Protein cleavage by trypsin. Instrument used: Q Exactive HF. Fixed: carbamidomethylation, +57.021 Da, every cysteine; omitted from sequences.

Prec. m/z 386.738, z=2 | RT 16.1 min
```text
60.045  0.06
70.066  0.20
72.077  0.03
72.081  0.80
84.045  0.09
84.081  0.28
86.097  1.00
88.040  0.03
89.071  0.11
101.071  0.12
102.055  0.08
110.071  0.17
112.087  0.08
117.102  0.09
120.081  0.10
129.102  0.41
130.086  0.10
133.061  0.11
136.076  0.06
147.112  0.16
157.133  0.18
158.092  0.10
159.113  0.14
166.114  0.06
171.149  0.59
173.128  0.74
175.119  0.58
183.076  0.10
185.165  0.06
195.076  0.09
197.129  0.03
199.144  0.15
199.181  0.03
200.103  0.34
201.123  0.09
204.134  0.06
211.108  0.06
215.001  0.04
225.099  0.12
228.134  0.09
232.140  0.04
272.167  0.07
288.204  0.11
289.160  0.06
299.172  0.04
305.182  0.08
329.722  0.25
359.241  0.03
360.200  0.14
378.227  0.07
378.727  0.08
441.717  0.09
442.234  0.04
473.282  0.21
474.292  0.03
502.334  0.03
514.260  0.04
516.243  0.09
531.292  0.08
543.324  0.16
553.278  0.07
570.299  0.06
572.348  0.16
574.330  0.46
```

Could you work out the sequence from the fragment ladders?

The precursor at m/z 386.738, charge 2+, has a neutral mass of 771.461 Da.

y series, read from the C-terminus, beginning at water plus a proton (19.018):
y1 175.119: +156.101 = R
y2 288.204: +113.085 = L/I
y3 359.241: +71.037 = A
y5 574.330: +215.089 = a gap, perhaps N + T, or Q + S
From the final y ion to the full peptide (MH+): 198.14 = perhaps V + V

Sequence with mass gaps: [198.14][215.089]ALR. L stands for leucine or isoleucine, which have the same mass.

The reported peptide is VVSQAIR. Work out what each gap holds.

VV weighs 198.137, for the gap of 198.14.
SQ weighs 215.091, for the gap of 215.089.
Peptide mass: 771.460 Da (calculated).

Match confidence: high
Peak labels:
immonium L/I: 86.097
immonium V: 72.081
a2: 171.149
y1: 175.119
y5: 574.330
b2: 199.144
immonium Q: 101.071
y2: 288.204
y1-NH3: 158.092
immonium Q-NH3: 84.045
immonium R-NH3: 112.087
prec-NH3 2+: 378.227
immonium S: 60.045
y3: 359.241
Looks chimeric with: AQVLAGGR/2 at m/z 386.23, with b2 200.103, y2 232.140, y3 289.160, b3 299.172, y4 360.200, y5 473.282, y6 572.348